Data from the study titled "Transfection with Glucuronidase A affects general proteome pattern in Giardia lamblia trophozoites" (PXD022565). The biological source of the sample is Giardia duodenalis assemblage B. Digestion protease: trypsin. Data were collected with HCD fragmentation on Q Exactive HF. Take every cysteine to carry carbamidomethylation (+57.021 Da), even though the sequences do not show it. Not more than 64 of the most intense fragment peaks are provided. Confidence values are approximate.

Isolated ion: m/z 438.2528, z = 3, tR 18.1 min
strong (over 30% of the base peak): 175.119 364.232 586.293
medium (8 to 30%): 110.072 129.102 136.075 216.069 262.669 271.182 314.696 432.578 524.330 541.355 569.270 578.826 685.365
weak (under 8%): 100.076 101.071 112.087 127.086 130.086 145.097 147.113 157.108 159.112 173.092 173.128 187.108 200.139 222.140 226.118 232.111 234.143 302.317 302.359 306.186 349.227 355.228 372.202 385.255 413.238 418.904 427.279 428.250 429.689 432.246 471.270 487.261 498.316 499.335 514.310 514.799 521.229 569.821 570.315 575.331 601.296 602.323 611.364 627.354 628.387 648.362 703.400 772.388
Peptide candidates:
#1 RQSVDVSPLRR | 99%
Modifications: none | Molecular formula: C54H97N21O17 | Calculated mass: 1311.7371 Da | Precursor mass error: -0.4 ppm | Explained intensity: 73% | Organism: Giardia duodenalis | Measured neutral mass: 1311.737 Da
Annotated peaks:
- y6++, 364.232
- b5, 586.293
- y1, 175.119
- y4++, 271.182
- precursor-NH3+++, 432.578
- y5++, 314.696
- y4-NH3, 524.330
- y4-NH3++, 262.669
- y4, 541.355
- y10++, 578.826
- b5-NH3, 569.270
- b6, 685.365
- y5-NH3, 611.364
- y1-H2O, 157.108
- immonium R-NH3, 112.087
- b10++, 569.821
- internal SV-CO, 159.112
- y10-NH3++, 570.315
- b4, 471.270
- precursor-H2O+++, 432.246
- internal SV, 187.108
- y5, 628.387
- y6-H2O++, 355.228
- immonium Q, 101.071
- b3, 372.202
- y5-NH3++, 306.186
- y9++, 514.799
- b7, 772.388
- y3-NH3, 427.279
- y7-NH3++, 413.238